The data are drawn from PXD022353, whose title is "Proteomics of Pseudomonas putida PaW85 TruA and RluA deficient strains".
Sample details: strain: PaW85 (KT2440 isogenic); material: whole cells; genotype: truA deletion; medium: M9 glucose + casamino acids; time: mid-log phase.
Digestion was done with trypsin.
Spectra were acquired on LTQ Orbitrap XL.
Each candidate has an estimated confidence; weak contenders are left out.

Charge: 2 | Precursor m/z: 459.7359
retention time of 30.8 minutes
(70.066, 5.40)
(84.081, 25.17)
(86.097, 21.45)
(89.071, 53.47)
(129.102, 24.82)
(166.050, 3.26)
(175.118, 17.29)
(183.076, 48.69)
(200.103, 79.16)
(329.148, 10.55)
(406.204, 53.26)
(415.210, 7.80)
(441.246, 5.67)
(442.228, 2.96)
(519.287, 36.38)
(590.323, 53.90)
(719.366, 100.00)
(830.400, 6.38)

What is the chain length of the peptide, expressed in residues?
Number of residues: 9.

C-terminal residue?
Arginine (R)

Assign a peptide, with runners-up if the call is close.
1) AQEAISSGR	very high, 99%

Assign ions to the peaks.
m/z 86.097: imm(L/I)
m/z 175.118: y1
m/z 183.076: b2-NH3
m/z 200.103: b2
m/z 329.148: b3
m/z 406.204: y4
m/z 415.210: y8-H2O 2+
m/z 442.228: internal-QEAI
m/z 519.287: y5
m/z 590.323: y6
m/z 719.366: y7
m/z 830.400: y8-NH3